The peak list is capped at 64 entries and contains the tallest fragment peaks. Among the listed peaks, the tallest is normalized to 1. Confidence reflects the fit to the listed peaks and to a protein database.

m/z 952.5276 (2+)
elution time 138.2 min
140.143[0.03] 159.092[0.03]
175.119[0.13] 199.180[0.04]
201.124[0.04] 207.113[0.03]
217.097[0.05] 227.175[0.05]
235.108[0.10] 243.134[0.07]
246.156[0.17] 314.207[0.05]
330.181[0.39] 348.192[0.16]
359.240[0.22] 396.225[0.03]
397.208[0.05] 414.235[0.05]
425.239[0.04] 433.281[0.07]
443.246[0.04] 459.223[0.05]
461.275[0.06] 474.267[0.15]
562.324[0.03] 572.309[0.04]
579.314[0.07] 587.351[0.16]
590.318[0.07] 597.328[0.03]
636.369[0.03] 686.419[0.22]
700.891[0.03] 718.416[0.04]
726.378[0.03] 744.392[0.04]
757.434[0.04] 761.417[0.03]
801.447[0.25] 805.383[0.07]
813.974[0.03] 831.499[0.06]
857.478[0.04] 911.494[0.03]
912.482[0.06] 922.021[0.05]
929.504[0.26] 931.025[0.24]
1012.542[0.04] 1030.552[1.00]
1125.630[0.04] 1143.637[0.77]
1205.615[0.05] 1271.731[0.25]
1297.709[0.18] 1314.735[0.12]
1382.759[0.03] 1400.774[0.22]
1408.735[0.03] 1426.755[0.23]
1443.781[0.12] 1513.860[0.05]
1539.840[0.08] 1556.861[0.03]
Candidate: FSLLEK(+43.01)LTQDVLDIAR
Confidence: 90%
Elemental formula: C85H142N22O27 | Calculated monoisotopic mass: 1903.0415 Da | Mass error: -0.4 ppm | Share of listed intensity explained: 79% | Bond coverage: 14 of 15 | Stretches of unproven order: F1-S2
Assigned peaks:
- y1, 175.119
- int. LL-CO, 199.180
- int. SL, 201.124
- a2, 207.113
- b2-H2O, 217.097
- int. LL, 227.175
- b2, 235.108
- int. LE, 243.134
- y2, 246.156
- int. SLL, 314.207
- b3-H2O, 330.181
- b3, 348.192
- y3, 359.240
- int. LEK(+43.01)-H2O, 396.225
- int. LEK(+43.01), 414.235
- a4, 433.281
- int. SLLE, 443.246
- b4, 461.275
- y4, 474.267
- a5, 562.324
- b5-H2O, 572.309
- y5, 587.351
- b5, 590.318
- y6, 686.419
- b6-NH3, 744.392
- b6, 761.417
- y7, 801.447
- b7-NH3, 857.478
- y8-H2O, 911.494
- y8-NH3, 912.482
- y8, 929.504
- y9-H2O, 1012.542
- y9, 1030.552
- y10-H2O, 1125.630
- y10, 1143.637
- y11-NH3, 1297.709
- y11, 1314.735
- y12-NH3, 1426.755
- y12, 1443.781
- y13-NH3, 1539.840
- y13, 1556.861

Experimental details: The proteins had been digested by trypsin. Mass spectrometer Q Exactive HF, fragmentation HCD.